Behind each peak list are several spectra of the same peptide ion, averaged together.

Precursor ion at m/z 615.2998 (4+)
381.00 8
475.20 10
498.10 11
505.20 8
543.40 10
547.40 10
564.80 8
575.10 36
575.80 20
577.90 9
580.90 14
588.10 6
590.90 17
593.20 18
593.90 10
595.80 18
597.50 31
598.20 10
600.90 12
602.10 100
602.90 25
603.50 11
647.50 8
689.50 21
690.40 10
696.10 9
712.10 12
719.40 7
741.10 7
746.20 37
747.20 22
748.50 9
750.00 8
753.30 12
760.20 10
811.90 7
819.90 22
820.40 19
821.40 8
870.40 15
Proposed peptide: NSTAMLTTFNEVNM[+15.9949]KPIM[+15.9949]DLR
Probability: 90%
Other contenders: none found
Mods: oxidation on M14 and oxidation on M18
Molecular formula: C103H172N28O35S3
Intensity explained: 27%
Bonds covered: 7 of 20
Protein: Dihydrolipoyllysine-residue succinyltransferase component of 2-oxoglutarate dehydrogenase complex (sucB, P0AFG6)
Protein positions: 197-217
Fragment annotation:
498.10: y12^3+
505.20: b5
575.10: y9^2+
689.50: y11^2+
712.10: b13^2+
746.20: y12^2+
760.20: y6
819.90: y13^2+
870.40: y14^2+ or y7-H2O

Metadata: The sample was obtained from Escherichia coli. The technique used to fragment the peptides was CID. Low-resolution MS/MS; allow 0.5 m/z on fragment masses.